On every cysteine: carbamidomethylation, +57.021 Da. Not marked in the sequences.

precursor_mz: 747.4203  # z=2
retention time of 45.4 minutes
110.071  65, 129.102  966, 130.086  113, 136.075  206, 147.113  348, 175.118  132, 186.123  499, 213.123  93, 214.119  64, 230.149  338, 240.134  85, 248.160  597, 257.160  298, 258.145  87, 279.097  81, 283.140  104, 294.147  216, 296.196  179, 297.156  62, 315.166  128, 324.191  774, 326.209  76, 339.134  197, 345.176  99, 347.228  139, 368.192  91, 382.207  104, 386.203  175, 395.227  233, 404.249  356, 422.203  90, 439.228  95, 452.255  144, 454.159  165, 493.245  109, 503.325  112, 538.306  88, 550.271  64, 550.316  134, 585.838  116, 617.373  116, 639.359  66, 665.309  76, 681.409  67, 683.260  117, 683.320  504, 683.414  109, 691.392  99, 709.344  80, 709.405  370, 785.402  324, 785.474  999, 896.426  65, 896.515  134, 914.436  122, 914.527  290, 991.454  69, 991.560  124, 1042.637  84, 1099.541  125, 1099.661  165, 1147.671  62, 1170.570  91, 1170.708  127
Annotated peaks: y1 +K (147.113), y2 +T (248.160), y3 +V (347.228), y4 +G (404.249), y5 +V (503.325), y11 2+ (550.316), b3 +[Gln->pyro-Glu]-QLV (324.191), b4 +A (395.227), b5 +G (452.255), y1-H2O (129.102), y1-NH3 (130.086), y2-H2O (230.149), a3 (296.196), internal GVT-H2O (240.134), internal AGK (257.160), internal GVT (258.145), internal PAN (283.140), internal GKE-H2O (297.156), internal GKE (315.166), internal PANV (382.207), internal AGKE (386.203), internal PANVG (439.228)
Peptide candidates:
1. [Gln->pyro-Glu]-QLVAGKEPANVGVTK	secure, 99%
PTMs: cyclisation to pyroglutamate on the N-terminus; Molecular formula: C66H112N18O21; Protein: Tubulin polymerization-promoting protein family member 3 (TPPP3, Q9BW30); Residues: 101-115; Precursor neutral mass: 1492.826 Da; Residues the ladder does not order: Q1-V3, K6-N10

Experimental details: The sample originates from Homo sapiens. Conditions of this sample: clinical group: histologically normal; time: adult; material: frontal cortex; extract: basic reversed-phase peptide fractionation; method: basic reversed-phase fractionation, LTQ Orbitrap Elite; fraction: 23. For these spectra the fragmentation method was HCD.